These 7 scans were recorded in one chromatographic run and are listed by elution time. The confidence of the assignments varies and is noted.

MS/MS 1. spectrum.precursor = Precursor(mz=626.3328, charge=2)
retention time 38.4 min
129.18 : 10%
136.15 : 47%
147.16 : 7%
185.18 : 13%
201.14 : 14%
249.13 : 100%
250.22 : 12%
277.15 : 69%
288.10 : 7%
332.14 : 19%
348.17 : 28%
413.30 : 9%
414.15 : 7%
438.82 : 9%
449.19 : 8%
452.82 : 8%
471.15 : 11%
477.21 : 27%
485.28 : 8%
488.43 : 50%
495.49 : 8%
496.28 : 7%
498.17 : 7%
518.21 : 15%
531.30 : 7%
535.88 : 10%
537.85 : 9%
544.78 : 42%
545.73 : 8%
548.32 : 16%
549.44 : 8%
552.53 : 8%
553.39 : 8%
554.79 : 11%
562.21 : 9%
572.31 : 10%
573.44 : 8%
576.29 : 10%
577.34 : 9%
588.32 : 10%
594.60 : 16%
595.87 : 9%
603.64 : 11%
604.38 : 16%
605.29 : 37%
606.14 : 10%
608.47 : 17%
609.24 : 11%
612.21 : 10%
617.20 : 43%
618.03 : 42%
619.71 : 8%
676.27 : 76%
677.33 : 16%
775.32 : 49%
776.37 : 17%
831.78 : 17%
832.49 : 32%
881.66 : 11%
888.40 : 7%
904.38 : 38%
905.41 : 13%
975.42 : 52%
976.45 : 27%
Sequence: YLAEVASGEK[+57.0215]K [75%]
Assignments:
249.13: a2
676.27: y6
277.15: b2
975.42: y9
488.43: y9(2+)
775.32: y7
617.20: parent-H2O(2+)
544.78: y10(2+)
904.38: y8
605.29: y5
348.17: b3
477.21: b4
976.45: y9 isotope
332.14: y2
776.37: y7 isotope
677.33: y6 isotope
518.21: y4
905.41: y8 isotope
576.29: b5
606.14: y5 isotope
553.39: b10(2+)
449.19: a4
452.82: y8(2+)
147.16: y1

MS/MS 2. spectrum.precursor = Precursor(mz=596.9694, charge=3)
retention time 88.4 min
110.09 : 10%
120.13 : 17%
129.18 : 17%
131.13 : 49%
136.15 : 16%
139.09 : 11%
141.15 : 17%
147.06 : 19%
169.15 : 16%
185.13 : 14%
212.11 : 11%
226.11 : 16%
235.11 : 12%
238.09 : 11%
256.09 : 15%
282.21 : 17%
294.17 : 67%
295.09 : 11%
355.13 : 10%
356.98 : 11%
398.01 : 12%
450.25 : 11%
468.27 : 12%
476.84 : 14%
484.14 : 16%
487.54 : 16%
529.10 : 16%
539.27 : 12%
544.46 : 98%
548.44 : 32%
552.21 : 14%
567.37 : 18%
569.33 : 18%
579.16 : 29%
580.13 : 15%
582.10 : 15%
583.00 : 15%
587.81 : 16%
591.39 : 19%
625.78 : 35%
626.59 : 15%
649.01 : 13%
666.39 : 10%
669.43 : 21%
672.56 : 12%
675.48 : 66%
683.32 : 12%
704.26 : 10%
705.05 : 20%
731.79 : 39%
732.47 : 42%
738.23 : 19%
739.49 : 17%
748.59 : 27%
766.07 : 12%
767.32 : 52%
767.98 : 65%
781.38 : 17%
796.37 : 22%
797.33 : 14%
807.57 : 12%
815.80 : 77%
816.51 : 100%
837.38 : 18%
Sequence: [+57.0215]-TPALVFEHVNNTDFK [65%]
Assignments:
544.46: y14(3+)
815.80: y14(2+)
294.17: y2
675.48: y11(2+)
767.32: y13(2+)
131.13: a1
731.79: y12(2+)
625.78: y10(2+)
748.59: b13(2+)
147.06: y1
738.23: y6
837.38: y7
120.13: immonium F
739.49: b13-H2O(2+)
256.09: b2
552.21: y9(2+)
476.84: b8(2+)
539.27: b5
238.09: b2-H2O
110.09: immonium H

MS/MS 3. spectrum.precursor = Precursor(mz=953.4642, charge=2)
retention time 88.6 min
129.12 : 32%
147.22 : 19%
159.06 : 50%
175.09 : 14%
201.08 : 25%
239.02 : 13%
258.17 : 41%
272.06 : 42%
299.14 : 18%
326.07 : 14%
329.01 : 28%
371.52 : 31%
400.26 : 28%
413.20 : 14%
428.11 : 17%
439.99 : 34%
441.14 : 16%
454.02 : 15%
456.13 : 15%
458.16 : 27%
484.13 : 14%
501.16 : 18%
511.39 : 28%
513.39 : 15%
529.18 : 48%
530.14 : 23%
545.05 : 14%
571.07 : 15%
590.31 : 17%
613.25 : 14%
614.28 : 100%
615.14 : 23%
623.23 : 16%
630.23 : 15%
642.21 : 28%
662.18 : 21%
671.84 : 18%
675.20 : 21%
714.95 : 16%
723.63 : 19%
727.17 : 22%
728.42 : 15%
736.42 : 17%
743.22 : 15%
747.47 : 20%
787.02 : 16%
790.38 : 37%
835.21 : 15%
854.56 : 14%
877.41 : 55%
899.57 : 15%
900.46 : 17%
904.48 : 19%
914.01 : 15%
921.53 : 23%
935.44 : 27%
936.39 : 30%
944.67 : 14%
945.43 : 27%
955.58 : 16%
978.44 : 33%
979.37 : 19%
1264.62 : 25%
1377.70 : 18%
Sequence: EAAWAITNATSGGSAEQ[+0.9840]IK [85%]
Theoretical neutral mass: 1904.9116 Da
Intensity explained: 43%
Protein: Importin subunit alpha-5 (Kpna1, Q60960)
Assignments:
614.28: a6
877.41: y9
159.06: immonium W
529.18: b5
272.06: b3
790.38: y8
978.44: y10
129.12: y1-H2O
642.21: b6
458.16: b4
201.08: b2
1264.62: y13
530.14: b5 isotope
979.37: y10 isotope
147.22: y1
1377.70: y14
501.16: a5
900.46: a9
743.22: b7
944.67: parent-H2O(2+)

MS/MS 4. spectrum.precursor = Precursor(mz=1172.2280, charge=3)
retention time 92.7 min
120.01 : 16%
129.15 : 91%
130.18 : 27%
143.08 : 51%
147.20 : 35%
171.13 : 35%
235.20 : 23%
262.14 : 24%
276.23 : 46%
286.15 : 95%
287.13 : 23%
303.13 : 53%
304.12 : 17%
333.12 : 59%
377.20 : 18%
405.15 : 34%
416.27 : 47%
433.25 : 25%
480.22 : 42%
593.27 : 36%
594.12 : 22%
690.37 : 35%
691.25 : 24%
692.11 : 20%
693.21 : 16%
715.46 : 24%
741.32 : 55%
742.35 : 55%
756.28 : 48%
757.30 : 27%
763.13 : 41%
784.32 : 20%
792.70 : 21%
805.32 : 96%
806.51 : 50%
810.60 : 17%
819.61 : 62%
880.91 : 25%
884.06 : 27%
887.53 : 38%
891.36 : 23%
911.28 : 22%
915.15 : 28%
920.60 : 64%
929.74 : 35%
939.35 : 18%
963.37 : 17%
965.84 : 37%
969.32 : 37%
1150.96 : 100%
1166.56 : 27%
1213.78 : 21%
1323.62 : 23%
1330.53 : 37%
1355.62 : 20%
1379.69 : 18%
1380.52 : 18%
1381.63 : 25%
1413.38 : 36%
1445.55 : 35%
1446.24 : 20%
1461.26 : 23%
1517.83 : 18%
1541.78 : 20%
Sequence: GIDFKEDGNILGHKLEYNYN[+0.9840]SHNVYIM[+15.9949]ADK [45%]; or GIDFKEDGNILGHKLEYN[+0.9840]YNSHNVYIM[+15.9949]ADK [30%]
Assignments for the leading candidate:
805.32: b7
286.15: b3
129.15: y1-H2O
920.60: b24(3+)
819.61: b15(2+)
333.12: y3
143.08: a2
806.51: b7 isotope
756.28: y6
480.22: y4
763.13: b14(2+)
887.53: b23(3+)
969.32: y8
965.84: b17(2+)
1330.53: b23(2+)
593.27: y5
1413.38: y24(2+)
690.37: b6
147.20: y1
171.13: b2
884.06: b16(2+)
1166.56: parent-H2O(3+)
757.30: y6 isotope
433.25: b4
262.14: y2
1213.78: y20(2+)
1355.62: y23(2+)
1541.78: y26(2+)
1380.52: b24(2+)
939.35: y15(2+)
1379.69: b13-NH3
810.60: b15-H2O(2+)
120.01: immonium F

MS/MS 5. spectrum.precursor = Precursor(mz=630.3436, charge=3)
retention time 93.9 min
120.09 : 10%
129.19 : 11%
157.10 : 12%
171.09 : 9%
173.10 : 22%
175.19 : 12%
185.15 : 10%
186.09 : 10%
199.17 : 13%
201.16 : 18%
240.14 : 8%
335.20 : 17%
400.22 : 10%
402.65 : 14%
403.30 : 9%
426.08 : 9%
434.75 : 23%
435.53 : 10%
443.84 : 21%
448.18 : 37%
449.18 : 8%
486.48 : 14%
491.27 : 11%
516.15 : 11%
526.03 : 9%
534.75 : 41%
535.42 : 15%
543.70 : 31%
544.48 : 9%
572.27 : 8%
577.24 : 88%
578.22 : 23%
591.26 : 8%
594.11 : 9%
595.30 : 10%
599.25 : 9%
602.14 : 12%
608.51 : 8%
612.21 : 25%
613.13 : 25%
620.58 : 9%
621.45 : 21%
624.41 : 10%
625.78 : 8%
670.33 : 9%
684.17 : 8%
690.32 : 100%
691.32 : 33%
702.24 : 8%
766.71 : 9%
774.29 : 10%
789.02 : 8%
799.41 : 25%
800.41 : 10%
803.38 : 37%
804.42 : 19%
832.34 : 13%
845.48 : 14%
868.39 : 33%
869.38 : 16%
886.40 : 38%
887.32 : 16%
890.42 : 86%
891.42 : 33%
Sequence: ALAK[+57.0215]TGAESISLLELC[+57.0215]R [55%]; or [+57.0215]-ALAKTGAESISLLELC[+57.0215]R [5%]
Assignments for the leading candidate:
690.32: y5
577.24: y4
890.42: y7
534.75: b11-H2O(2+)
886.40: b9
448.18: y3
803.38: y6
868.39: b9-H2O
691.32: y5 isotope
891.42: y7 isotope
543.70: b11(2+)
799.41: b8
578.22: y4 isotope
443.84: b9(2+)
804.42: y6 isotope
335.20: y2
869.38: b9-H2O isotope
887.32: b9 isotope
157.10: a2 or y1-H2O
175.19: y1
491.27: b10-H2O(2+)
400.22: b8(2+)
185.15: b2
800.41: b8 isotope
624.41: parent-H2O(3+)
670.33: b7
599.25: b6
449.18: y3 isotope

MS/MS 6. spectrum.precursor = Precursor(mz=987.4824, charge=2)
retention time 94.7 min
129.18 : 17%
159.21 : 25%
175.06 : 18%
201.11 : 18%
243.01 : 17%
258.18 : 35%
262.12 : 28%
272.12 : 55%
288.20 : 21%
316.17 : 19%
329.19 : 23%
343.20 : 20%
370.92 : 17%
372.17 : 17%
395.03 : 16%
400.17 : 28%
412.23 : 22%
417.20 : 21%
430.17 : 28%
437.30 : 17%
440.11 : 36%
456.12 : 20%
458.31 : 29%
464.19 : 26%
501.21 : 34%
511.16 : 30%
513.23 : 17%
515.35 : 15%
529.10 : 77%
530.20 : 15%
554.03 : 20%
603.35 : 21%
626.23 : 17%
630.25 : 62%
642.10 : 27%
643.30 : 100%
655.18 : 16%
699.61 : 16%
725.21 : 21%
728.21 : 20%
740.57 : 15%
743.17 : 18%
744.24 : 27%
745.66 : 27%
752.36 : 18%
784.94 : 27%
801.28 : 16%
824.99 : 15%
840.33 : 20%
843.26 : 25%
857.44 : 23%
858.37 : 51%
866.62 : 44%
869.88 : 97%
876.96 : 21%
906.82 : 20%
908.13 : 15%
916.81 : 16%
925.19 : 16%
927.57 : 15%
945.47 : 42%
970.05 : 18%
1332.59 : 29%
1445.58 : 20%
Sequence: EAAWAITNATSGGTPEQ[+0.9840]IR [98%]
Theoretical neutral mass: 1972.9490 Da
Intensity explained: 49%
Protein: Importin subunit alpha-7 (Kpna6, O35345)
Assignments:
643.30: y5
529.10: b5
272.12: b3
858.37: y8
945.47: y9
440.11: b4-H2O
501.21: a5
511.16: b5-H2O
458.31: b4
1332.59: y13
430.17: a4
400.17: y3-NH3
744.24: y6
642.10: b6
159.21: immonium W
857.44: b8
417.20: y3
725.21: b7-H2O
288.20: y2
1445.58: y14
840.33: b8-NH3 or y8-H2O
743.17: b7
175.06: y1
201.11: b2
626.23: y5-NH3
801.28: y7
530.20: b5 isotope

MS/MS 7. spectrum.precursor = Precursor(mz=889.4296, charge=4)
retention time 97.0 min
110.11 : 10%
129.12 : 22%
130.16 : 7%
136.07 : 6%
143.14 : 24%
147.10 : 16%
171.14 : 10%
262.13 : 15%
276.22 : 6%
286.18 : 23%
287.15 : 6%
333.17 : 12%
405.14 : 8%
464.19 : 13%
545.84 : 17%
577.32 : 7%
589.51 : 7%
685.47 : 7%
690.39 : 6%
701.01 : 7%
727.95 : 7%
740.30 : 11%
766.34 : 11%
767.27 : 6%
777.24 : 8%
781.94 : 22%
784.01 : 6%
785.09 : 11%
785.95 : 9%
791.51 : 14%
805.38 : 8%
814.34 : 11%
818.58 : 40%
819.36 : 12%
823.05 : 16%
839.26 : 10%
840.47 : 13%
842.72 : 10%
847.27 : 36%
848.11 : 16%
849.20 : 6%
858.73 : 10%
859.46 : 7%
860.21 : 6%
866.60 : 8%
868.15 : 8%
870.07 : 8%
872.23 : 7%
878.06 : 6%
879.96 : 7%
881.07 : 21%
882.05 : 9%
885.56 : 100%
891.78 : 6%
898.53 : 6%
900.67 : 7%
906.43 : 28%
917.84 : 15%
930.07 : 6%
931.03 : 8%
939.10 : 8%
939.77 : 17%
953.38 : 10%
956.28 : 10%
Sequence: GIDFKEDGNILGHK[+57.0215]LEYNYNSHNVYIMADK [40%]; or GIDFKEDGNILGH[+57.0215]KLEYNYNSHNVYIMADK [20%]
Assignments for the leading candidate:
906.43: b23(3+)
143.14: a2
286.18: b3
129.12: y1-H2O
147.10: y1
262.13: y2
791.51: b14(2+)
464.19: y4
333.17: y3
740.30: y6
785.09: y13(2+) or y19(3+)
766.34: y18(3+)
110.11: immonium H
953.38: y8
171.14: b2
866.60: y14(2+)
805.38: b7
931.03: y15(2+)
589.51: y10(2+)
577.32: y5
727.95: y12(2+)
690.39: b6
136.07: immonium Y

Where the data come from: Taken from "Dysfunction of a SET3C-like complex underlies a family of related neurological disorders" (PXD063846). Species: Mus musculus. Cleaved with trypsin. Fragmentation: HCD. Expect fragment mass errors of up to 0.5 m/z.